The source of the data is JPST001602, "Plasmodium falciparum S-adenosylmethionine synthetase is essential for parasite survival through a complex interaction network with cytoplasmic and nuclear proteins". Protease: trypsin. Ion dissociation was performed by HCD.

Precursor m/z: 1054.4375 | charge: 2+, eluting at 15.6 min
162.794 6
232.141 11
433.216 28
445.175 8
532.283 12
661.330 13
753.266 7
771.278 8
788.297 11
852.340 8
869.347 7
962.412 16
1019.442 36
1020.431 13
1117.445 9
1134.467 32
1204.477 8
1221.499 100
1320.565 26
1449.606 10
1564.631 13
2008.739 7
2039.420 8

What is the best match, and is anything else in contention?
VSNGGEDEVSN[+0.9840]GGEDEVSNGR
ID confidence: strong, 95%

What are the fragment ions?
y2 232.141, y4 433.216, y5 532.283, y6 661.330, y9 962.412, y10 1019.442, y11 1134.467, y12 1221.499, y13 1320.565, y14 1449.606, y15 1564.631, b8 788.297, y11-NH3 1117.445, y12-NH3 1204.477, b8-NH3 771.278

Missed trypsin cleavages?
None were missed.

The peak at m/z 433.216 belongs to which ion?
The peak at m/z 433.216 is the ion y4, which here means the last 4 residues (SNGR), charge 1+.

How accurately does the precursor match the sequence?
theoretical_mz=1054.4360; error=+1.5 ppm.